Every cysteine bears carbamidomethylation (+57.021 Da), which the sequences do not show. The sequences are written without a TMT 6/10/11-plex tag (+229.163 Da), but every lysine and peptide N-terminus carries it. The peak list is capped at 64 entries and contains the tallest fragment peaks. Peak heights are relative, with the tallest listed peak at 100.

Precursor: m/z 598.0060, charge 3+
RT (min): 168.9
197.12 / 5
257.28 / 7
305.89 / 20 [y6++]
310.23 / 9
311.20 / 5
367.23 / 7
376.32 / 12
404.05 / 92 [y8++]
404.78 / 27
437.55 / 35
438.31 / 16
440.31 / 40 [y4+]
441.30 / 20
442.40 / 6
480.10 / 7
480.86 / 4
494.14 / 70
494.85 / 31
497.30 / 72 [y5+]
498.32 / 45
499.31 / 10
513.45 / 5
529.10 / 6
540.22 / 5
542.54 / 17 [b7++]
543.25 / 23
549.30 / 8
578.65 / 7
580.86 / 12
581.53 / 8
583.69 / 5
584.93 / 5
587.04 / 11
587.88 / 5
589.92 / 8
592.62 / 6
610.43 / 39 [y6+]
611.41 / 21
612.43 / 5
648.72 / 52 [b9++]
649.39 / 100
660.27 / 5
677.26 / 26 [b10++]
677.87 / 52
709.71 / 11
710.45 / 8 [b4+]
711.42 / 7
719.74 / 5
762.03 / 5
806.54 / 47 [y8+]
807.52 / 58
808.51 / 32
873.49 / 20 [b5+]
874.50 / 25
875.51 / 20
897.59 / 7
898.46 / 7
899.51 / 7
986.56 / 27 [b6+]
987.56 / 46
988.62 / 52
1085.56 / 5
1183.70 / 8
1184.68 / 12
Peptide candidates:
1. M(ox)GIYYIPVLGPAPR (confidence 0.99)
Molecular formula: C82[13C]4H135N18[15N]O20S; Precursor error: +0.3 ppm; Matched intensity: 33%; Bonds covered: 7 of 13; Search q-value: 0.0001; Precursor neutral mass: 1790.996 Da

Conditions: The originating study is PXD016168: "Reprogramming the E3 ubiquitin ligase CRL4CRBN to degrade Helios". This sample is of Homo sapiens origin. Sample conditions: run type: fraction series; strain: Jurkat; material: cells; health: T-cell acute lymphoblastic leukemia cell line; time: 4 hours; tmt channels: vehicle (DMSO) x3, ALV1 1 µM, ALV2 1 µM; fraction: 8. Peptides were generated by digestion with trypsin. Instrument: Orbitrap Fusion Lumos (fragmentation by CID). MS2 resolution: low (0.5 m/z tolerance).